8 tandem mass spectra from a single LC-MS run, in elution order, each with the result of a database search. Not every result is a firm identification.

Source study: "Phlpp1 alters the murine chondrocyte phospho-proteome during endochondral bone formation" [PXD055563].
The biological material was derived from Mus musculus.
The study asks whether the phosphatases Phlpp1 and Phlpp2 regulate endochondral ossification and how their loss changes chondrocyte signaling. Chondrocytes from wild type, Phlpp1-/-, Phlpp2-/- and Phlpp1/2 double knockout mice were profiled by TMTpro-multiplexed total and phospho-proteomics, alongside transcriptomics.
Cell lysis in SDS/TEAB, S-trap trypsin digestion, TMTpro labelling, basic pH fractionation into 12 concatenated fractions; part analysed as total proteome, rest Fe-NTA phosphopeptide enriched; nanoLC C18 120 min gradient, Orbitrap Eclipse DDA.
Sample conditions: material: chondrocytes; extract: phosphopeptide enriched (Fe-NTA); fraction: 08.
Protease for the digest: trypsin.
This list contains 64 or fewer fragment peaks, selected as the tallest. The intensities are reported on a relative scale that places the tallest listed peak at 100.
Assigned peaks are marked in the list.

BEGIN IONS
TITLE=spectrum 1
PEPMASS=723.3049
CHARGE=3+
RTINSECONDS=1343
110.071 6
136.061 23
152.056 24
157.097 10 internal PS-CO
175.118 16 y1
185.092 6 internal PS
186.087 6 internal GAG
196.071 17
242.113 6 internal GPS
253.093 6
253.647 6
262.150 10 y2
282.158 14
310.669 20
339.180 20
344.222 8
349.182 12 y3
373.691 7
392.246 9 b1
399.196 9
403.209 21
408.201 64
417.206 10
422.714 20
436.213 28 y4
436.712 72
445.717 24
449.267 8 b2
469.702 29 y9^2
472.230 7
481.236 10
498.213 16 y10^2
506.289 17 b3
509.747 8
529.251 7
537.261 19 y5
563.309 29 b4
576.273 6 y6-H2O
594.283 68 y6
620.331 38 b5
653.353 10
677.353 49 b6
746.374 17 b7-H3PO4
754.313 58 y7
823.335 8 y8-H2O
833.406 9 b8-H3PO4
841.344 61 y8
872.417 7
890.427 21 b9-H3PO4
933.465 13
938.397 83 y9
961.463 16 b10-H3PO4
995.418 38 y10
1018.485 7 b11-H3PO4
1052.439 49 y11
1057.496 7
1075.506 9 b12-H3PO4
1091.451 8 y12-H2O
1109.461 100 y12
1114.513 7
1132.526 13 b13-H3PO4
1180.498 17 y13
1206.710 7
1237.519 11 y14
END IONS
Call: (tmtpro)-SGGGGGS(ph)SGAGGGPSC(cam)GTSSSR [85%]; or (tmtpro)-SGGGGGSS(ph)GAGGGPSC(cam)GTSSSR [15%]

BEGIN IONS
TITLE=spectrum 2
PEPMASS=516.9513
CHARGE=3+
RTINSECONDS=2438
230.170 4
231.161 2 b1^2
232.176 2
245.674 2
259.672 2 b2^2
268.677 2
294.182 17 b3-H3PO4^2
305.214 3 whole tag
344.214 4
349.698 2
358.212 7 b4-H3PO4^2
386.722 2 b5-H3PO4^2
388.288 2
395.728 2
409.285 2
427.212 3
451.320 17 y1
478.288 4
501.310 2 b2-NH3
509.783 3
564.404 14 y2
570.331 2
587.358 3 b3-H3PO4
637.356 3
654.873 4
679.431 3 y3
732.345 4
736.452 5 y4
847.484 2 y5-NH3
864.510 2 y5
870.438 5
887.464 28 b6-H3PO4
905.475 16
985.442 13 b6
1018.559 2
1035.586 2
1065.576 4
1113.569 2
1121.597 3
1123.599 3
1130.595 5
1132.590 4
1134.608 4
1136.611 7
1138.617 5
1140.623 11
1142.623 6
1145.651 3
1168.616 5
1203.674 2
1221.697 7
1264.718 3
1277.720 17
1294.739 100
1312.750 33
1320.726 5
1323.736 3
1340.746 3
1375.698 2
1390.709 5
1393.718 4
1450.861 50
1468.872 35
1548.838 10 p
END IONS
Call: (tmtpro)-RGS(ph)QGDIK(tmtpro) [99%]

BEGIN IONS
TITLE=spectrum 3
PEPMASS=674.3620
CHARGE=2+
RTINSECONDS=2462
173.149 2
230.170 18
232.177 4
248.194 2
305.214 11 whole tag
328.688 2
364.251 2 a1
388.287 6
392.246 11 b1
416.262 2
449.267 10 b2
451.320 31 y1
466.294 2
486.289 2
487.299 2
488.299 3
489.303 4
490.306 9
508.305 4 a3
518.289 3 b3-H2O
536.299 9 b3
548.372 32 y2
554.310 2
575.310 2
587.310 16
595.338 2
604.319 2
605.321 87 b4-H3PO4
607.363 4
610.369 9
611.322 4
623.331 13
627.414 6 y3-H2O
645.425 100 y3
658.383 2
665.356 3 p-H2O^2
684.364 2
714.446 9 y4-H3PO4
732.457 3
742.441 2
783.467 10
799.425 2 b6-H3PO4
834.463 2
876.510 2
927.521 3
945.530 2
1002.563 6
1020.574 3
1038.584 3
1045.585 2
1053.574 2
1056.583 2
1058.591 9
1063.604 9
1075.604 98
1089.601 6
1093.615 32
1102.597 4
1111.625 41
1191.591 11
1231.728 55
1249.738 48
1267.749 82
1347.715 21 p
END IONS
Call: (tmtpro)-SGSS(ph)PPK(tmtpro) [98%]

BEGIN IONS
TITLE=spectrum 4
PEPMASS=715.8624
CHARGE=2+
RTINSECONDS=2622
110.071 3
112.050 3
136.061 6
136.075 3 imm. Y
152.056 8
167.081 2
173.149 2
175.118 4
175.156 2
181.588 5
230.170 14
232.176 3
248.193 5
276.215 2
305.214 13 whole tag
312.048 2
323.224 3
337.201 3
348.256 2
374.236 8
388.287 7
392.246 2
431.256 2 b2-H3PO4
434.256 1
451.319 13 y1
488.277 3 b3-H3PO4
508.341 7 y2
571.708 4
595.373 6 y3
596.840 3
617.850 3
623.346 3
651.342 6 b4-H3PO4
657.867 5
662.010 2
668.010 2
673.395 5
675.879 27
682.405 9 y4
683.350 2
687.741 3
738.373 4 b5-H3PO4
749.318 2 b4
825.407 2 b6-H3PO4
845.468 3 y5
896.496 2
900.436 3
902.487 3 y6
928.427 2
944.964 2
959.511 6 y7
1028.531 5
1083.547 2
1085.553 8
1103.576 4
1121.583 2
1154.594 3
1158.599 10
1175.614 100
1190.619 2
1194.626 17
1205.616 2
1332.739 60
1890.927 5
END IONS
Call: (tmtpro)-S(ph)GGYSSGK(tmtpro) [90%]

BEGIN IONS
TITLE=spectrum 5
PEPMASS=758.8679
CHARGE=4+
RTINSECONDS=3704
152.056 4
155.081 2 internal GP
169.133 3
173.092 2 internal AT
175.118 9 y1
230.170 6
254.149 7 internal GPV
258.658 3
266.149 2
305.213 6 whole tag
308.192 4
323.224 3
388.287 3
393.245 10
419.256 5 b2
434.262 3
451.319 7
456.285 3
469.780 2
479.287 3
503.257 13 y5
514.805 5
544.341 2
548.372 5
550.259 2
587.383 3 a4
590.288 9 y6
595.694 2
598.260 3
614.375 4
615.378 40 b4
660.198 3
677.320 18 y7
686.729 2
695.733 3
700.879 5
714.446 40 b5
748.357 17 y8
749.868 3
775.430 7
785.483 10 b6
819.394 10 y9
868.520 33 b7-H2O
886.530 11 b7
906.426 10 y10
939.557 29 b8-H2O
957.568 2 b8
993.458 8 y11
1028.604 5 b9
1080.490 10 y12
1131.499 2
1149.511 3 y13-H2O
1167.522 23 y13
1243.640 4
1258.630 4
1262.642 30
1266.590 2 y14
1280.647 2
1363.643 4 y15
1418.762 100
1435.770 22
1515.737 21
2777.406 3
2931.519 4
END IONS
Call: (tmtpro)-GGPVVATAASTAGGTS(ph)PVSSSSAASSPSSGR [60%]; or (tmtpro)-GGPVVATAAS(ph)TAGGTSPVSSSSAASSPSSGR [20%]; or (tmtpro)-GGPVVATAAST(ph)AGGTSPVSSSSAASSPSSGR [10%]; or (tmtpro)-GGPVVATAASTAGGT(ph)SPVSSSSAASSPSSGR [10%]

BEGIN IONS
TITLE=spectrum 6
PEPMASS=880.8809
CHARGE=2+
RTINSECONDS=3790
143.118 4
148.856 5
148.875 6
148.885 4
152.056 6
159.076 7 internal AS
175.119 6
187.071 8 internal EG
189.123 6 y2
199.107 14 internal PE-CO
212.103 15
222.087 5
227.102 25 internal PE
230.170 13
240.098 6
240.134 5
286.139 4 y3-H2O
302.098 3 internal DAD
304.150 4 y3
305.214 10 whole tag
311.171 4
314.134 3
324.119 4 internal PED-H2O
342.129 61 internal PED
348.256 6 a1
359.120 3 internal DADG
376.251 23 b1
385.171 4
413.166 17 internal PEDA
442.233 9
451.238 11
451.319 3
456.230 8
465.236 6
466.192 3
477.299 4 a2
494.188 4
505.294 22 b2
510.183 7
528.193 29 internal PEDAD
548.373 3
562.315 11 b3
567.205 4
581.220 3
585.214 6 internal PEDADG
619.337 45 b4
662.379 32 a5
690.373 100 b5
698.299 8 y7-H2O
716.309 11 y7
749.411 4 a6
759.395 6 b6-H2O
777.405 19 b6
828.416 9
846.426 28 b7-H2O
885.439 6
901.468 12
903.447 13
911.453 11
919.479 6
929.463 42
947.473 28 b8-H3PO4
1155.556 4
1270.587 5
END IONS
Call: (tmtpro)-AEGGASST(ph)PEDADGI [55%]; or (tmtpro)-AEGGASS(ph)TPEDADGI [40%]

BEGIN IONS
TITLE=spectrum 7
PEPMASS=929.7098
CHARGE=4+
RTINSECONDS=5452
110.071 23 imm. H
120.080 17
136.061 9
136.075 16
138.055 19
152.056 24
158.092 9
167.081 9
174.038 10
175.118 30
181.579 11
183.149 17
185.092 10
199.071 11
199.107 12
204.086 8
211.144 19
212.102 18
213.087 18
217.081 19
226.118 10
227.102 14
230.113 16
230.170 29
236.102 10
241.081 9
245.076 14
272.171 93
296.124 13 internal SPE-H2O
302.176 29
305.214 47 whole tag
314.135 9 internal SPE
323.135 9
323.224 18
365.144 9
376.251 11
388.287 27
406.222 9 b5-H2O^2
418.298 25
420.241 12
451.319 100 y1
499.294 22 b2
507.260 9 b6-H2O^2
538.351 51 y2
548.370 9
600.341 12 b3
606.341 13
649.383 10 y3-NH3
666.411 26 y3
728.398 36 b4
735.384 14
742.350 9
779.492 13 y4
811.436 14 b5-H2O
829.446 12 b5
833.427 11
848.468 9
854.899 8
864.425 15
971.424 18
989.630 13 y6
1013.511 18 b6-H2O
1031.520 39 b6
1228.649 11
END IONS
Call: (tmtpro)-GHTQTW(ox)PDT(ph)SSPEVMQTQVESPLLQSK(tmtpro) [30%]; or (tmtpro)-GHTQTWPDTSS(ph)PEVM(ox)QTQVESPLLQSK(tmtpro) [25%]; or (tmtpro)-GHTQTWPDTSSPEVM(ox)QTQVES(ph)PLLQSK(tmtpro) [20%]; or (tmtpro)-GHTQTWPDTS(ph)SPEVM(ox)QTQVESPLLQSK(tmtpro) [5%]; or none of these [20%]

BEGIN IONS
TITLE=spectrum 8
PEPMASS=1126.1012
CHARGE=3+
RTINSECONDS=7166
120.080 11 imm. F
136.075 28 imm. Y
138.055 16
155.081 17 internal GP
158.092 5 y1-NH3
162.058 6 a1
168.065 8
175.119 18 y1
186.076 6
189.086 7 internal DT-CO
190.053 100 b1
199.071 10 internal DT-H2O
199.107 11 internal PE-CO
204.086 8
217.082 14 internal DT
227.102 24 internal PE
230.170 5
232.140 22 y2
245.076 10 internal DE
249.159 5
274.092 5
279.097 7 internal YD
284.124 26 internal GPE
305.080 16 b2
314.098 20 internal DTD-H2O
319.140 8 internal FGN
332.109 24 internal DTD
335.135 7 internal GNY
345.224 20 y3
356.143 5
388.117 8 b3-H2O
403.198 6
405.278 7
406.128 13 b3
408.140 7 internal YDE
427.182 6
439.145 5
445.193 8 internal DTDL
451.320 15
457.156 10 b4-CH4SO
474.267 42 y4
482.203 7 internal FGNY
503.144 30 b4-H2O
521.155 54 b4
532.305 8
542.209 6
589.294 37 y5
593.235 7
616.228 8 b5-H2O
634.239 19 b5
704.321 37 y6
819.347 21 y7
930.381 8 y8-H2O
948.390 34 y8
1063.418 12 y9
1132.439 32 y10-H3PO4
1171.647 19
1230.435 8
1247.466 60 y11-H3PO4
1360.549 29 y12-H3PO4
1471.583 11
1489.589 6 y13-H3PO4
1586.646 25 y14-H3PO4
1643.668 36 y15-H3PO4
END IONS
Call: (ac)-M(ox)DTDLYDEFGNYIGPELDS(ph)DEDDDELGR [99%]